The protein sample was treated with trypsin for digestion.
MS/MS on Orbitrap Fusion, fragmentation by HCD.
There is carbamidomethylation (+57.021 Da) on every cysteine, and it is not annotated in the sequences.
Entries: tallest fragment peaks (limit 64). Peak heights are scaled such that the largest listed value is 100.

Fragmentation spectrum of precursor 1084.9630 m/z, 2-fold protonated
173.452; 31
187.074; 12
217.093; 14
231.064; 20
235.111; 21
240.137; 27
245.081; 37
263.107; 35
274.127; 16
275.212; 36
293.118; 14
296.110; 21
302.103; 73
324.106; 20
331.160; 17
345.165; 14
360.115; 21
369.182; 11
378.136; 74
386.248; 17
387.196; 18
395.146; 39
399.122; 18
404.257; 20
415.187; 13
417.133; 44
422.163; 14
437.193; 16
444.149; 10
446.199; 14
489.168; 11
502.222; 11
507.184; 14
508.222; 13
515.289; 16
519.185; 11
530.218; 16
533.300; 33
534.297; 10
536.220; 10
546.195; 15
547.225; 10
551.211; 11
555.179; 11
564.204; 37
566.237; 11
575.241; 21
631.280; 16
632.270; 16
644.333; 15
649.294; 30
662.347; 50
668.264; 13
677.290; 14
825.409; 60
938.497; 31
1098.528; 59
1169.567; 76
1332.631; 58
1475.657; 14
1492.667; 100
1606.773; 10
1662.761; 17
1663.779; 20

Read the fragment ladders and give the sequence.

From precursor m/z 1084.9630 and charge 2+, the neutral mass comes to 2167.911 Da.

y ladder (C-terminus first), start = water + proton (19.018):
y2 275.212: +256.194 = a mass that would fit K + K
y3 404.257: +129.045 = E
y4 533.300: +129.043 = E
y5 662.347: +129.047 = E
y6 825.409: +163.062 = Y
y7 938.497: +113.088 = L/I
y8 1098.528: +160.031 = C(+57.02)
y9 1169.567: +71.039 = A
y10 1332.631: +163.064 = Y
y11 1492.667: +160.036 = C(+57.02)
y13 1662.761: +170.094 = a gap consistent with A + V, or G + L/I
MH+ minus the last y ion: 506.16 = residues not identified by this step

Here is the b series, read from the N-terminus and starting from a proton (1.007):
b2 263.107: +262.100 = a gap consistent with D + F, or M + M
b3 378.136: +115.029 = D
b4 507.184: +129.048 = E
b5 564.204: +57.020 = G
b6 677.290: +113.086 = L/I

Together the steps give [gap 262.100]DEGLCYACLYEEE[gap 256.194], with each open stretch written as its mass. Any L could be I.

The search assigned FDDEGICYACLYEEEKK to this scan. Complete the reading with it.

The gap of 262.100 is FD, calculated 262.095.
The gap of 256.194 is KK, calculated 256.190.
Total: 2167.908 Da calculated, 2167.911 Da from the precursor.

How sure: 99%
What each peak is: [(275.212, "y2"), (404.257, "y3"), (533.300, "y4"), (662.347, "y5"), (825.409, "y6"), (938.497, "y7"), (1098.528, "y8"), (1169.567, "y9"), (1332.631, "y10"), (1492.667, "y11"), (1662.761, "y13"), (263.107, "b2"), (378.136, "b3"), (507.184, "b4"), (564.204, "b5"), (677.290, "b6"), (386.248, "y3-H2O"), (515.289, "y4-H2O"), (644.333, "y5-H2O"), (1475.657, "y11-NH3"), (489.168, "b4-H2O"), (546.195, "b5-H2O"), (235.111, "a2"), (649.294, "a6"), (187.074, "int(EG)"), (231.064, "int(DD)"), (245.081, "int(DE)"), (274.127, "int(IC)"), (293.118, "int(YE)"), (296.110, "int(CY-CO)"), (302.103, "int(DEG)"), (324.106, "int(CY)"), (345.165, "int(ACL)"), (369.182, "int(EEK-H2O)"), (387.196, "int(EEK)"), (395.146, "int(CYA)"), (415.187, "int(DEGI)"), (417.133, "int(DDEG)"), (422.163, "int(YEE)"), (437.193, "int(ICY)"), (555.179, "int(CYAC)"), (566.237, "int(CLYE)")]